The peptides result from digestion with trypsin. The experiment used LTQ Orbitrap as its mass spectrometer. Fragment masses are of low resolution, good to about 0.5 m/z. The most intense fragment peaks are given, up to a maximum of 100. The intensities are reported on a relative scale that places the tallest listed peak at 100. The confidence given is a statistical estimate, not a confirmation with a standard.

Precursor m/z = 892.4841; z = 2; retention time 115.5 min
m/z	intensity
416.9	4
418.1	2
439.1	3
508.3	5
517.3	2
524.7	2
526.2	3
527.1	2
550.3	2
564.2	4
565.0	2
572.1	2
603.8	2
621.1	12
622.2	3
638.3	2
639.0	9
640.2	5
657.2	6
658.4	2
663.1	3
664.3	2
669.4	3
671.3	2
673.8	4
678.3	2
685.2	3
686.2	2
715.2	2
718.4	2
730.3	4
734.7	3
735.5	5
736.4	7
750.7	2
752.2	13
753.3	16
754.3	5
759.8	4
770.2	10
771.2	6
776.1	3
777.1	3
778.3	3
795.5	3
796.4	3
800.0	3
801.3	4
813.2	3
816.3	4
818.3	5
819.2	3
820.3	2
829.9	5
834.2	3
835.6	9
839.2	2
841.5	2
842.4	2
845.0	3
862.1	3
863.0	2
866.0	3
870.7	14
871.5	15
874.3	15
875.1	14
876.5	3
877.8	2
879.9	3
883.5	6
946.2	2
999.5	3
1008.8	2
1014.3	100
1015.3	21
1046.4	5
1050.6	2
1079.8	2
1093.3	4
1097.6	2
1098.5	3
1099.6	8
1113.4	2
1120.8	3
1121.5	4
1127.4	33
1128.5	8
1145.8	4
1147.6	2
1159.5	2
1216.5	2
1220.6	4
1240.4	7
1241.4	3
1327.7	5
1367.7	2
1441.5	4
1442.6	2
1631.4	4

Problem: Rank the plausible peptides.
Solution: ENVNSLLPVFEEFLK[Label:13C(6)] - 99%

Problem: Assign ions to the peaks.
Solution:
b4-H2O: 439.1
y10++: 621.1
b6-H2O: 639.0
b6: 657.2
b6 isotope: 658.4
b7-H2O: 752.2
b7-NH3: 753.3
b7-NH3 isotope: 754.3
b7: 770.2
b7 isotope: 771.2
y6-NH3: 801.3
y6: 818.3
y6 isotope: 819.2
y8: 1014.3
y8 isotope: 1015.3
b10: 1113.4
y9: 1127.4
y9 isotope: 1128.5
y10: 1240.4
y10 isotope: 1241.4
y11: 1327.7
y12: 1441.5
y12 isotope: 1442.6

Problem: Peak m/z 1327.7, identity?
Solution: m/z: 1327.7 | Ion: y11 | Description: the last 11 residues (SLLPVFEEFLK), charge 1+